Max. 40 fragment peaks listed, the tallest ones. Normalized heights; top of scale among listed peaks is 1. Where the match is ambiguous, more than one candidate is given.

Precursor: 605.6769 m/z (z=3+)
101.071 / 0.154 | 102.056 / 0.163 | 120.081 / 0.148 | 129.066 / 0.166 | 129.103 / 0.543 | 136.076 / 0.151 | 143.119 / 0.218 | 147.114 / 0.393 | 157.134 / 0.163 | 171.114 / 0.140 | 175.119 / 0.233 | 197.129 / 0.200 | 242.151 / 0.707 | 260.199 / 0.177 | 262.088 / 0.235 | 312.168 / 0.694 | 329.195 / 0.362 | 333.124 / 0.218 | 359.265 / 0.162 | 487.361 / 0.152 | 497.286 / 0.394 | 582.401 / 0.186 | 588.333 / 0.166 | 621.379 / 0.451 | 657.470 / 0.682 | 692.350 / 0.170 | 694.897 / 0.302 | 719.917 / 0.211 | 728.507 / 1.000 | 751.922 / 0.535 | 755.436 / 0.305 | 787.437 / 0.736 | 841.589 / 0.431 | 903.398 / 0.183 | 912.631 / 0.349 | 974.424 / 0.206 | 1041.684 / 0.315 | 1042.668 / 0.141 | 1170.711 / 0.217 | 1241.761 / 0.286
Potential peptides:
1) AGLANM[Oxidation]AEEALAGLKVIK (0.99)
Mods: oxidation on M6 | Elemental formula: C79H139N21O25S | Calculated mass: 1813.9972 Da | Precursor mass error: +6.4 ppm | Matched intensity: 76% | Backbone bonds with an ion: 15 of 17 | Neutral mass: 1814.009 Da
Explained peaks: a2 101.071, Imm-E 102.056, b2 129.066, y1-18 129.103, internal-GL-28 143.119, y1 147.114, internal-GL 171.114, b3 242.151, y2 260.199, internal-NM[Oxidation] 262.088, internal-ANM[Oxidation] 333.124, y3 359.265, y4 487.361, y12^2 621.379, y6 657.470, y13^2 694.897, y14-64^2 719.917, y7 728.507, y14^2 751.922, y15-64^2 755.436, y15^2 787.437, y8 841.589, b9 903.398, y9 912.631, b10 974.424, y10 1041.684, y11 1170.711, y12 1241.761

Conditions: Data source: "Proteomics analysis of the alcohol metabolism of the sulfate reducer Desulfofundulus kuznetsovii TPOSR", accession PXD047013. Source organism: Desulfofundulus sp. TPOSR. Sample details: strain: TPOSR (DSM 110707); genome: GCF_011393055.1; material: cells; treatment: lactate (20 mM) as electron donor; time: mid-exponential phase. The proteins were cleaved with trypsin. Acquisition details: instrument Orbitrap Exploris 480, fragmentation HCD.